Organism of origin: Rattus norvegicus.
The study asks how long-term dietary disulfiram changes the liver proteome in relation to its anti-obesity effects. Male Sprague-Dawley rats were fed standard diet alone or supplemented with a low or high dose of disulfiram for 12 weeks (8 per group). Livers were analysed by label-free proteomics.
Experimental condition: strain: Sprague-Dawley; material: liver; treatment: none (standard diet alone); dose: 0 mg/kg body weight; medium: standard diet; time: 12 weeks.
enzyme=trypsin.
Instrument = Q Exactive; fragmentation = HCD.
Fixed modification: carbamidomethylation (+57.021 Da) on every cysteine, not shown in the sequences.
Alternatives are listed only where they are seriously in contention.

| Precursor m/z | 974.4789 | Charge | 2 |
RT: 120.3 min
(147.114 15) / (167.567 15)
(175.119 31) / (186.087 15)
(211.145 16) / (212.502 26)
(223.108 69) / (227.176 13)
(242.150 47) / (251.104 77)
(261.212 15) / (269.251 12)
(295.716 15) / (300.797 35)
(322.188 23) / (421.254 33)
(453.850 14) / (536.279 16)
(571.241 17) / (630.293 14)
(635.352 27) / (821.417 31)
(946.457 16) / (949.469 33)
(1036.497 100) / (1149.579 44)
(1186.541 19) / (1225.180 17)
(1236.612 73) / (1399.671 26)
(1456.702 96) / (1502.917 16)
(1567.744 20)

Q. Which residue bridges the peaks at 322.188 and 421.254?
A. Gap of 99.066 observed, consistent with residue mass 99.068 for valine (V).

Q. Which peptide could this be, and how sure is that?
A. SYIQGYSLSQADVDVFR
Match confidence: 99%

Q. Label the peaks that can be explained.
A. y(1) at 175.119 | internal-QG at 186.087 | a(2) at 223.108 | internal-IQ at 242.150 | b(2) at 251.104 | y(2) at 322.188 | y(3) at 421.254 | y(4) at 536.279 | y(5) at 635.352 | y(7) at 821.417 | y(8) at 949.469 | y(9) at 1036.497 | y(10) at 1149.579 | y(11) at 1236.612 | y(12) at 1399.671 | y(13) at 1456.702 | y(14)-NH3 at 1567.744

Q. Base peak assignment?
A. The peak at m/z 1036.497 is assigned to y(9), which represents the last 9 residues (SQADVDVFR), charge 1+.